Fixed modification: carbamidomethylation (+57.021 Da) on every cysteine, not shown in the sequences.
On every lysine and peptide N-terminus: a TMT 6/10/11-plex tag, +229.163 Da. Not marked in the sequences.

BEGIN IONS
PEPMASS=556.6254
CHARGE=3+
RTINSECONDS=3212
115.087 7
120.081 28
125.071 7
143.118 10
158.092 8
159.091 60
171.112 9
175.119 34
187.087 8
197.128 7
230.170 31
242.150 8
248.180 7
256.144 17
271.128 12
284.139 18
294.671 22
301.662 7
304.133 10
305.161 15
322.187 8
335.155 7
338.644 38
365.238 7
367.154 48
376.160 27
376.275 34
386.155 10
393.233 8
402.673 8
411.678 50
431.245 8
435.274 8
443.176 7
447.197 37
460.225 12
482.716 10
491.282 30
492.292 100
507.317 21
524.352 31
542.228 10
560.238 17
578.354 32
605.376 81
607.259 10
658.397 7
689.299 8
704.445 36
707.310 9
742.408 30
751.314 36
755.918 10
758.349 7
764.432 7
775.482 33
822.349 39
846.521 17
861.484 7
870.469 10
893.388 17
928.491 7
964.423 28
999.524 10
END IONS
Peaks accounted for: 492.292 (y4+); 605.376 (y5+); 822.349 (b6+); 704.445 (y6+); 751.314 (b5+); 175.119 (y1+); 775.482 (y7+); 230.170 (intact tag); 964.423 (b8+); 120.081 (immonium F); 846.521 (y8+); 893.388 (b7+); 305.161 (y2-NH3+); 460.225 (b2+); 607.259 (b3+); 242.150 (int(AAV)); 158.092 (y1-NH3+); 435.274 (y3+); 322.187 (y2+); 758.349 (b6-CH4SO+)
Candidate: DDM[Oxidation]SGAAAVLGLFR
Confidence: high
Theoretical neutral mass: 1666.8551 Da | Error: -0.5 ppm | Cleavages seen: 11 of 13 | Observed mass: 1666.854 Da | Residues the ladder does not order: D1-D2, S4-G5

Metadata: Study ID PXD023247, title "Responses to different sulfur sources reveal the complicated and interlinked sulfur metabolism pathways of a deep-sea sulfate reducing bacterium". Origin (species): Oceanidesulfovibrio marinus. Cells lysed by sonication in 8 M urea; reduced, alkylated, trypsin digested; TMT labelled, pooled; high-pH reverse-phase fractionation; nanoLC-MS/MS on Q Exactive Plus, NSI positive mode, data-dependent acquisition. Sample details: run type: fraction series; strain: CS1; material: cells. The proteins were cleaved with trypsin. How were the spectra acquired? On Q Exactive Plus, using HCD.